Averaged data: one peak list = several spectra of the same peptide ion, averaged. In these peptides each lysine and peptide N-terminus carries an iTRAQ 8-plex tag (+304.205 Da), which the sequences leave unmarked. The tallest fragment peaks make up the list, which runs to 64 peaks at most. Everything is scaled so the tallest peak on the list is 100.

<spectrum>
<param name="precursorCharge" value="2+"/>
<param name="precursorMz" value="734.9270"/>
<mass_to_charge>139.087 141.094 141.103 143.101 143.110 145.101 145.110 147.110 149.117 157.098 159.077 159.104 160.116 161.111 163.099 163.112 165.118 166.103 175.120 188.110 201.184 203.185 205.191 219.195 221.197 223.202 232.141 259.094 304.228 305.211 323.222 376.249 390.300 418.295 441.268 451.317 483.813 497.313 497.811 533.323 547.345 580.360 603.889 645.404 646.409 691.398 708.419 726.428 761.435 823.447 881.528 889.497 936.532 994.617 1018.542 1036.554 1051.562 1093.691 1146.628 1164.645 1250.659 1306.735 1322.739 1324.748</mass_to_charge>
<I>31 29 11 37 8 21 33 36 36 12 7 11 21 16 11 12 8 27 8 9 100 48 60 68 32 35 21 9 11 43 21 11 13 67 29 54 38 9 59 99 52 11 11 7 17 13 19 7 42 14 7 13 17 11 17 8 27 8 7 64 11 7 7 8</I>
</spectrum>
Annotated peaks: 451.317 is y1 +K; 580.360 is y2 +E; 708.419 is y3 +Q; 823.447 is y4 +D; 936.532 is y5 +I; 1051.562 is y6 +D; 418.295 is b1 +I; 533.323 is b2 +D; 646.409 is b3 +I; 761.435 is b4 +D; 889.497 is b5 +Q; 1018.542 is b6 +E; 691.398 is y3-NH3; 390.300 is a1; 305.211 is intact tag
Suggested sequence: IDIDQEK (98%)
Modifications: only the fixed ones
Explained intensity: 29%
Order taken from the database: none

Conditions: This one is from Escherichia coli. The fragments were produced by HCD.